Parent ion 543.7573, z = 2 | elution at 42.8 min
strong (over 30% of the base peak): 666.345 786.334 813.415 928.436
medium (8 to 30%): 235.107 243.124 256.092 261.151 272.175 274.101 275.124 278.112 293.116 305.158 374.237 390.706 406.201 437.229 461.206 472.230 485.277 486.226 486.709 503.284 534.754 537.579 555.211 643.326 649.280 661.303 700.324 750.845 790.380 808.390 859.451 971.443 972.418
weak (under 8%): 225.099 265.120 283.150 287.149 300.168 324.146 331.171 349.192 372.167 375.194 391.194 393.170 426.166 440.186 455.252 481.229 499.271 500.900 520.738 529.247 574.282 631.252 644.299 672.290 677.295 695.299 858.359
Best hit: GTDFYELNK (99%)
Modifications: none | Elemental formula: C49H71N11O17 | Theoretical neutral mass: 1085.5029 Da | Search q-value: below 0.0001 | From protein: VWFA domain-containing protein (LOC110501989, A0A8C7W8L1) | Species: Oncorhynchus mykiss | Neutral mass: 1085.500 Da | Order not fixed by the main ion series: G1-T2, N8-K9
Peak annotations: 256.092: b3-H2O, 261.151: y2, 274.101: b3, 374.237: y3, 426.166: internal DFY, 485.277: y4-H2O, 503.284: y4, 534.754: precursor-H2O++, 666.345: y5, 813.415: y6, 928.436: y7

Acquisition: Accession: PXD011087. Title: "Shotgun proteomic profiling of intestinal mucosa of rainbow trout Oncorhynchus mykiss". Origin (species): Oncorhynchus mykiss. Protease: trypsin. Instrument for these spectra: TripleTOF 5600.